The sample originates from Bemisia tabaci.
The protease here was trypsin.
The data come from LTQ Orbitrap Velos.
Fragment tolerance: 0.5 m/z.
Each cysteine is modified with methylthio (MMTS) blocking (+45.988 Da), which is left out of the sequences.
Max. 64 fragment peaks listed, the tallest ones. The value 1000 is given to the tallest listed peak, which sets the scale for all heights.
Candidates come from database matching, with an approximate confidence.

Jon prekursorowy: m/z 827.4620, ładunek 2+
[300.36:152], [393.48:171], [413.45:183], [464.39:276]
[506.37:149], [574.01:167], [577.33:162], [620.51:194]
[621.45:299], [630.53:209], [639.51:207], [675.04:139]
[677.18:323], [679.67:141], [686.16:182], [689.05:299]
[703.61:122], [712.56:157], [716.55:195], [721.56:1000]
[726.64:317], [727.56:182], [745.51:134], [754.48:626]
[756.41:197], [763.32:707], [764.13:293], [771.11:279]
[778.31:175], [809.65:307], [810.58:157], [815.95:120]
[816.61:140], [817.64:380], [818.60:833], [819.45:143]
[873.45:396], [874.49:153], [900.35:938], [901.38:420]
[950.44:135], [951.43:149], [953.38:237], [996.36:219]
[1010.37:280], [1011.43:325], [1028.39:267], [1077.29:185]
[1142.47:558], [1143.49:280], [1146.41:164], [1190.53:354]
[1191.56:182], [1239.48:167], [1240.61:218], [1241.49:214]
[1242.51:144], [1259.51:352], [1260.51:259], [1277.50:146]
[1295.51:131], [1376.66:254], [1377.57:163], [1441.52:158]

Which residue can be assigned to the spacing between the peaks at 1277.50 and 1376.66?
Between the peaks lies a gap of 99.16, matching valine (V), for which the residue mass is 99.07.

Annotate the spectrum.
577.33 is y5, 763.32 is y6 +W, 900.35 is y7 +H, 1028.39 is y8 +K, 1142.47 is y9 +N, 621.45 is y10^2 +V, 1441.52 is y12 +AE, 721.56 is y12^2, 771.11 is y13^2 +V, 1190.53 is b10, 1277.50 is b11 +S, 1376.66 is b12 +V, 1011.43 is y8-NH3, 873.45 is b8-H2O, 1259.51 is b11-H2O, 754.48 is b7 or b13^2, 818.60 is precursor-H2O^2, 764.13 is y6+i, 874.49 is b8-H2O+i, 901.38 is y7+i, 1143.49 is y9+i, 1191.56 is b10+i, 1260.51 is b11-H2O+i, 1377.57 is b12+i

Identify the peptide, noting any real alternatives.
IVAEVNKHWLSVMK (very high)

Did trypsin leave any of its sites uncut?
The missed-cleavage count is 1, with no cut after K7.

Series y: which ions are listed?
y5, y6, y7, y8, y9, y10, y12 and y13.